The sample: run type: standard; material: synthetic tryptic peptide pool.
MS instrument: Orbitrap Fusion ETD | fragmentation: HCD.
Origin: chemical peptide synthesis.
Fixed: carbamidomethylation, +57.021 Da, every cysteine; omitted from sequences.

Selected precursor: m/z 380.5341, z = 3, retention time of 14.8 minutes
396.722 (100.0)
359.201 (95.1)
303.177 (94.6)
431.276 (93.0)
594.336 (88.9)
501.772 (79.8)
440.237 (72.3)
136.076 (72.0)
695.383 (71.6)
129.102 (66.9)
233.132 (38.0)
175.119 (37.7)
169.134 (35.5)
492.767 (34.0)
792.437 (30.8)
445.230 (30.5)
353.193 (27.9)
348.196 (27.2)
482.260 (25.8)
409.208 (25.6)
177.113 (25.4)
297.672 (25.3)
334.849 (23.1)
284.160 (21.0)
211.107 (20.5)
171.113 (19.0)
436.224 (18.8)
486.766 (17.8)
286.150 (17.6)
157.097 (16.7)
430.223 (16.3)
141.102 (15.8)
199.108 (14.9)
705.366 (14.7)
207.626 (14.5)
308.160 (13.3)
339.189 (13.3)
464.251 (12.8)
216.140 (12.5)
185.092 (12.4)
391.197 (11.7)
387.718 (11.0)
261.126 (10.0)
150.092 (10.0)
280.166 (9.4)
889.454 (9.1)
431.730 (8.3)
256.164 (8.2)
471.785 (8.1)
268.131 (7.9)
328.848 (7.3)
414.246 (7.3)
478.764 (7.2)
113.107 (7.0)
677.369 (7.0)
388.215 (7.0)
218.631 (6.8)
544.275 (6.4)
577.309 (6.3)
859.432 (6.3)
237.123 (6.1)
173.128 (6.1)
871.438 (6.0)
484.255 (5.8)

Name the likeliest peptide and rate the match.
M[Oxidation]LSPTYKQR 99%

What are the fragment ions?
175.119  y1 +R
303.177  y2 +Q
431.276  y3 +K
216.140  y3++
594.336  y4 +Y
297.672  y4++
695.383  y5 +T
348.196  y5++
792.437  y6 +P
396.722  y6++
440.237  y7++ +S
261.126  b2 +M[Oxidation]L
286.150  y2-NH3
414.246  y3-NH3
207.626  y3-NH3++
577.309  y4-NH3
677.369  y5-H2O
339.189  y5-H2O++
387.718  y6-H2O++
284.160  b3-CH4SO
482.260  b5-CH4SO
233.132  a2
359.201  prec-CH4SO+++
157.097  int(SP-CO)
171.113  int(PT-CO)
185.092  int(SP)
199.108  int(PT)
136.076  imm Y
388.215  y6-H2O++ isotope

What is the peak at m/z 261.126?
The ion b2 gives the peak at m/z 261.126; it corresponds to the first 2 residues (ML), charge 1+.

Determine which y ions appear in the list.
y1, y2, y3, y4, y5, y6 and y7.

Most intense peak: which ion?
m/z: 396.722 | Ion: y6++ | Description: the last 6 residues (PTYKQR), charge 2+